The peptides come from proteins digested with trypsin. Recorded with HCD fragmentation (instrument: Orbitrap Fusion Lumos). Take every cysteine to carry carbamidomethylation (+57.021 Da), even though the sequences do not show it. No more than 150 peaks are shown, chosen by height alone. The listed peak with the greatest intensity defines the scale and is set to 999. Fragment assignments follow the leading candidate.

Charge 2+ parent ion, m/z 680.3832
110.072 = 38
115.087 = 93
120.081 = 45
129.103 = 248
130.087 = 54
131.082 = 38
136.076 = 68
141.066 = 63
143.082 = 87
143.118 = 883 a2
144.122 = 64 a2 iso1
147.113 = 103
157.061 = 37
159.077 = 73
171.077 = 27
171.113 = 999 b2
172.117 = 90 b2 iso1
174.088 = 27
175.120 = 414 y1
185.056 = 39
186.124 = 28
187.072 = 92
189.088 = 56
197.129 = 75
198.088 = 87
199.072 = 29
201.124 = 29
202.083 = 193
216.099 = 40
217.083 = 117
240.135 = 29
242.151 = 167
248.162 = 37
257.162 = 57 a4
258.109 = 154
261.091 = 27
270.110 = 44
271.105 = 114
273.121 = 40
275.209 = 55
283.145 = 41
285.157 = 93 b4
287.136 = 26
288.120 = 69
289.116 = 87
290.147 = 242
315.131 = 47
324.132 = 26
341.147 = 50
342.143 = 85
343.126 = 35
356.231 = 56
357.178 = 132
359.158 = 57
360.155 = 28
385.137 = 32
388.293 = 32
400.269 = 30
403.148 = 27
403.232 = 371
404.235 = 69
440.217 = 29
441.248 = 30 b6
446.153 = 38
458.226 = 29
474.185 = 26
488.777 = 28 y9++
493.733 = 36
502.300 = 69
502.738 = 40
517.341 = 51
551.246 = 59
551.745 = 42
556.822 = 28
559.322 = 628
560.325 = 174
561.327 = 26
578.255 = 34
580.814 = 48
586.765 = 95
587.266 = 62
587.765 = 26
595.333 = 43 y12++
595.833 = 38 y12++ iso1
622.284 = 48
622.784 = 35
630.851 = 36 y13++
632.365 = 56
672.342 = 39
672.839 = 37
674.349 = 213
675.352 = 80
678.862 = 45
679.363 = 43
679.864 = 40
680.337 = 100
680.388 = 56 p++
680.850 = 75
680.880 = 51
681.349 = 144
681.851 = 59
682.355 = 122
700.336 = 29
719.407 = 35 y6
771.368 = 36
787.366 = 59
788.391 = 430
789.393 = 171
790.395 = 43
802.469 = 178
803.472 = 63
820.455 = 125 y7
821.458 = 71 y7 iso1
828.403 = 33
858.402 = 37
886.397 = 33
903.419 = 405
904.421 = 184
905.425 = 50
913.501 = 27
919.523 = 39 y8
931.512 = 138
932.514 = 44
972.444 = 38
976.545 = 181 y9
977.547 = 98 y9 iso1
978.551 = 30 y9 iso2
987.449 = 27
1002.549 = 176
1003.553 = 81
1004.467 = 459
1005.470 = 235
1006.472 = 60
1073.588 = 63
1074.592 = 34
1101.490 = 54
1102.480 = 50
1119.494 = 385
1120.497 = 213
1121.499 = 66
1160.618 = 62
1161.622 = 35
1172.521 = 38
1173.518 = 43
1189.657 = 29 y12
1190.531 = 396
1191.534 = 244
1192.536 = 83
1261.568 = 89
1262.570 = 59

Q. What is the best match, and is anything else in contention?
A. VAGGVGVTSDTLKR
Est. probability: 0.99

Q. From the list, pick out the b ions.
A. b2, b4 and b6.

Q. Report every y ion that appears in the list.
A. y1, y6, y7, y8, y9, y12 and y13.

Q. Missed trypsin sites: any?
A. The chain stayed uncut after K13, which makes 1.

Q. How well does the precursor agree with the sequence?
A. The error is +0.1 ppm, given a calculated m/z of 680.3832.